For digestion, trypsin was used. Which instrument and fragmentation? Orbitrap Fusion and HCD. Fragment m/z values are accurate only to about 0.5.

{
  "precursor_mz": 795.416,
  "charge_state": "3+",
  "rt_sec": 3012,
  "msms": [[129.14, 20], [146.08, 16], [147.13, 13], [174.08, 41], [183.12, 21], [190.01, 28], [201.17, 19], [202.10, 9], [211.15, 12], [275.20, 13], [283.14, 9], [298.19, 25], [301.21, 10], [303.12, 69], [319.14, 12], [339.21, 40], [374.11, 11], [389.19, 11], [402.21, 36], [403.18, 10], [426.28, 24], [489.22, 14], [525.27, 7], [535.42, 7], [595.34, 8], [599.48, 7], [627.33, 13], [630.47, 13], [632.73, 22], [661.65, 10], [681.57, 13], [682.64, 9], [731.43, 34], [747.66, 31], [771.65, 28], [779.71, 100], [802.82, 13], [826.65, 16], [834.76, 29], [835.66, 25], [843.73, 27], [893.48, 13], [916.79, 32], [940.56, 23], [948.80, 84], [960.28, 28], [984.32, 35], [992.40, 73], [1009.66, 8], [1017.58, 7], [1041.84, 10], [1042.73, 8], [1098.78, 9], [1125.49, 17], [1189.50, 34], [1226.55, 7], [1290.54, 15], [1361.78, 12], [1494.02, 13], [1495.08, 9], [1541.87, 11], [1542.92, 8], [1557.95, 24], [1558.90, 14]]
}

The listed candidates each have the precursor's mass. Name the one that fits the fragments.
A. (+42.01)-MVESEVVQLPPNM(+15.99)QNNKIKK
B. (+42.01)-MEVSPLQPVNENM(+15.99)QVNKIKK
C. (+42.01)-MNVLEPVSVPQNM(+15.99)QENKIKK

B. Matched b and y ions per candidate: 9 for A, 15 for B and 4 for C.

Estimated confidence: 0.99
Interpreted peaks:
275.20 → y2
630.47 → y5
1361.78 → y11
681.57 → y11++
1557.95 → y13
779.71 → y13++
843.73 → y14++
948.80 → y16++
632.73 → y16+++
992.40 → y17++
1041.84 → y18++
174.08 → b1
303.12 → b2
402.21 → b3
489.22 → b4
129.14 → y1-H2O
146.08 → a1
374.11 → a3
403.18 → b3 13C
1558.90 → y13 13C